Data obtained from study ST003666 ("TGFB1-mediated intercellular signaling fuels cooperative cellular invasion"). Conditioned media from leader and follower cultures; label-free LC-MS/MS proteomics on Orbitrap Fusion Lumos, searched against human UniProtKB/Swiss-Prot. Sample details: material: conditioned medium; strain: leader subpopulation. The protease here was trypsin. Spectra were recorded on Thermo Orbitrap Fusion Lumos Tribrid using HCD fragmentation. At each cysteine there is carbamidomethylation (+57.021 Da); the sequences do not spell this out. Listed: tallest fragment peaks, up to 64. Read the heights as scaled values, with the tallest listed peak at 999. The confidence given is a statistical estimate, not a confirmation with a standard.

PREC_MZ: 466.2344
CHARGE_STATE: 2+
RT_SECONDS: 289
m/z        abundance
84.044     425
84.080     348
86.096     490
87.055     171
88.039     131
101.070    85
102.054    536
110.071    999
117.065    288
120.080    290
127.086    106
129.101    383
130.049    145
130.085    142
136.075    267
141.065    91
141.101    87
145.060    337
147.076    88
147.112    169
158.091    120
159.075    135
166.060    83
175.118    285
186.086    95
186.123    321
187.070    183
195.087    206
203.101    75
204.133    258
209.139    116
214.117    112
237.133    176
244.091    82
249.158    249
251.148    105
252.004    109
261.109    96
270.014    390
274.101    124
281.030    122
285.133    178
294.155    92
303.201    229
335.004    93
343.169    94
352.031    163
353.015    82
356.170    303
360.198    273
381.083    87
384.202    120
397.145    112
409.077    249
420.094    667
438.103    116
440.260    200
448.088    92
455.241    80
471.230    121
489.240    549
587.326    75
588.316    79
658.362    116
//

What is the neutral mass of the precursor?
930.454 Da, the result of (m/z minus 1.00728) times 2.

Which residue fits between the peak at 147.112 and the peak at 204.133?
Peak-to-peak difference 57.021; matches glycine (G), residue mass 57.021.

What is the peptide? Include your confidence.
SGEAFHVGK
Confidence: 0.99
Other possibilities: none close

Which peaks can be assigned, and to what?
84.044  imm. E-H2O
84.080  imm. K-NH3
102.054  imm. E
110.071  imm. H
117.065  a2
120.080  imm. F
129.101  y1-H2O
130.085  y1-NH3
145.060  b2
147.112  y1
186.123  y2-H2O
204.133  y2
274.101  b3
294.155  internal-HVG
303.201  y3
356.170  internal-AFH
384.202  internal-FHV
440.260  y4
455.241  internal-AFHV
587.326  y5
658.362  y6

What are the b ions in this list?
b2 and b3.

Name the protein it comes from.
Alpha-2-HS-glycoprotein (AHSG, P12763, Bos taurus), residues 325 to 333.

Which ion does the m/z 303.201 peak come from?
m/z 303.201 is assigned as y3, that is, the last 3 residues (VGK), charge 1+.